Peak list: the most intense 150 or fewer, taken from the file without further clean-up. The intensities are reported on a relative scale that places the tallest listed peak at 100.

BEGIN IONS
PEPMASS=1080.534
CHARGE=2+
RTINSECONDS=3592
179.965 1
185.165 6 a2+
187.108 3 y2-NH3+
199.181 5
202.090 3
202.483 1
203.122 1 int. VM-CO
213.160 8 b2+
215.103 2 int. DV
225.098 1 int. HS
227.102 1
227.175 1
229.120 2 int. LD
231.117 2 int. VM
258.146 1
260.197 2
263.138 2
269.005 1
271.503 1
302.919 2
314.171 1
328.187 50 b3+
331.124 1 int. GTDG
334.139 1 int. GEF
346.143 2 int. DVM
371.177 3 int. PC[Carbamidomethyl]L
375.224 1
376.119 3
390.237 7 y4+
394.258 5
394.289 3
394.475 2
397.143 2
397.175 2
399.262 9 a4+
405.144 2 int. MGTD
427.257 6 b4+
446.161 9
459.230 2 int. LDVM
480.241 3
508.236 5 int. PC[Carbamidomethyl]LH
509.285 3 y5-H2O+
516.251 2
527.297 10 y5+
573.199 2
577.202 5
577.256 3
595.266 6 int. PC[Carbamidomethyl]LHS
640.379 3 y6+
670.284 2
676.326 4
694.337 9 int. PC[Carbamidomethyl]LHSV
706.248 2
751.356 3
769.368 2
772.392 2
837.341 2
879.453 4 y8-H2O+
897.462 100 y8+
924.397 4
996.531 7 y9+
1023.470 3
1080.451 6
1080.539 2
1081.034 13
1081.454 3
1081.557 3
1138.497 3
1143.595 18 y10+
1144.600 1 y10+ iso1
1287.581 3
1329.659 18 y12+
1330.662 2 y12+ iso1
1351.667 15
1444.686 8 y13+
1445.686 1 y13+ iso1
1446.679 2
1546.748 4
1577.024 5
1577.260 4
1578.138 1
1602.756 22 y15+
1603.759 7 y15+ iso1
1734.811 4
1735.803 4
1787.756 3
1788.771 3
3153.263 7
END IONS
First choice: VLDVMGTDGEFVPC[Carbamidomethyl]LHSVGK - 0.99
Modified residues: carbamidomethylation on C14
Elemental formula: C94H150N24O30S2
Calculated monoisotopic mass: 2159.0391 Da
Cleavages seen: 12 of 19
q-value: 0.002
Protein: Phosphoenolpyruvate carboxykinase [GTP] (pckG, A0A0B7H049)
Position in protein: 156-175
Stretches of unproven order: V1-L2, G6-T7, G9-E10, P13-C14, S17-K20

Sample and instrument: The sample: organism: Treponema phagedenis; material: cell pellet. Protein digestion was performed with trypsin. The mass spectrometer was Q Exactive.